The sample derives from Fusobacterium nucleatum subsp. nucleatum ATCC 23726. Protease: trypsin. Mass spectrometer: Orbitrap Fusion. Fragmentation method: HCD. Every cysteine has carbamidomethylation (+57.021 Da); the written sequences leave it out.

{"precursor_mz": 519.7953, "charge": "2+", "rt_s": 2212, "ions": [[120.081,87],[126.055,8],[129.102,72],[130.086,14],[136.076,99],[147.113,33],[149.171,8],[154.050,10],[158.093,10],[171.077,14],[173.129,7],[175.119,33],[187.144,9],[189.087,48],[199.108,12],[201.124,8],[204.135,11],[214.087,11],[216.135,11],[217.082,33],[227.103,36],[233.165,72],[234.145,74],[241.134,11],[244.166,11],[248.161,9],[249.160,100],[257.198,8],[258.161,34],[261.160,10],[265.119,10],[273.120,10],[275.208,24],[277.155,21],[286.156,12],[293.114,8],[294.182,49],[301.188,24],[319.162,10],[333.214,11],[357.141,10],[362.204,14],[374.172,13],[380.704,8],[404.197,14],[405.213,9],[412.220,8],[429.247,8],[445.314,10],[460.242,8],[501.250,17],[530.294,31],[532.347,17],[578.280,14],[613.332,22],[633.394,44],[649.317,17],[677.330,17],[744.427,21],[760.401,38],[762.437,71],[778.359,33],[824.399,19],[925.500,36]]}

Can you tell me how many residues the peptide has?
It has 9 residues.

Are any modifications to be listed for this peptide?
No modification to report.

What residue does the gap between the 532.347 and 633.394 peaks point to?
Here the gap is 101.047, a match for threonine (T) with its residue mass of 101.048.

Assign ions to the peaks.
* 147.113 = y1 +K
* 275.208 = y2 +K
* 445.314 = y4 +GL
* 532.347 = y5 +S
* 633.394 = y6 +T
* 762.437 = y7 +E
* 925.500 = y8 +Y
* 277.155 = b2 +LY
* 129.102 = y1-H2O
* 130.086 = y1-NH3
* 257.198 = y2-H2O
* 258.161 = y5-NH3++
* 744.427 = y7-H2O
* 249.160 = a2
* 136.076 = imm(Y)

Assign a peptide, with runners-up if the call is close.
LYETSGLKK, firm, 99%
Further peaks fit a co-eluting peptide: SEFM(+15.99)TQGPK (2+), giving b2 217.082, y2 244.166, y3 301.188, y4 429.247, y5 530.294, y6 677.330, y7 824.399